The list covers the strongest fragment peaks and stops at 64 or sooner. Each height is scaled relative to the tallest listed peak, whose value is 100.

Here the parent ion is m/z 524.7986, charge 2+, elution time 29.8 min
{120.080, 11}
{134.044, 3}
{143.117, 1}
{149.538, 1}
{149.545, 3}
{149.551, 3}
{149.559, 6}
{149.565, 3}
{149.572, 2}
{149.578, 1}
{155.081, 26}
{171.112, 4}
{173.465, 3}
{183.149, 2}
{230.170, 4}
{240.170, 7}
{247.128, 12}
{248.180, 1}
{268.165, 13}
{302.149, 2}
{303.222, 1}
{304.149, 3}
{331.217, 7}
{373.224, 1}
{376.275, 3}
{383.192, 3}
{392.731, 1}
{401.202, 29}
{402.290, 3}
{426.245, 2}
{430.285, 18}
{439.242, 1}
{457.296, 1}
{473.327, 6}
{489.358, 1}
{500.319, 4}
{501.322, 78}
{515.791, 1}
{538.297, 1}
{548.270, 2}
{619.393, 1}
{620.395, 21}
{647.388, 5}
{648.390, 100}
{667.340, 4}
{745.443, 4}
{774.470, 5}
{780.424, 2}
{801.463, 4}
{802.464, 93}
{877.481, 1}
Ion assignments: imm F 120.080; y1 134.044; VA-CO internal 143.117; PG internal 155.081; VA internal 171.112; whole tag 230.170; y2 247.128; PGL internal 268.165; FPG internal 302.149; a1 303.222; y3 304.149; b1 331.217; y4-H2O 383.192; y4 401.202; a2 402.290; b2 430.285; a3 473.327; b3 501.322; p-H2O^2 515.791; y5 548.270; a4 620.395; b4 648.390; b5 745.443; a6 774.470; b6 802.464
Candidates, best first:
#1 (+229.16)-TVAFPGLD | 99%
Modified residues: a TMT 6/10/11-plex tag on the N-terminus | Chemical formula: C46[13C]4H78N9[15N]O14 | Theoretical neutral mass: 1047.5804 Da | Species: Chaetomium thermophilum | Neutral mass: 1047.583 Da | Order taken from the database: none

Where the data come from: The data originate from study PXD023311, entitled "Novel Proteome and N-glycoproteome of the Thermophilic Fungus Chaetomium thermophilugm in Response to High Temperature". Species of origin: Thermochaetoides thermophila. The sample: strain: CGMCC 3.17990; material: mycelium; medium: CCM medium; time: 3 days growth; temperature: 30, 50 and 55 °C mixed in one TMT set; fraction: 2. Proteins were cut into peptides with trypsin. Instrument and fragmentation method: Q Exactive Plus, HCD.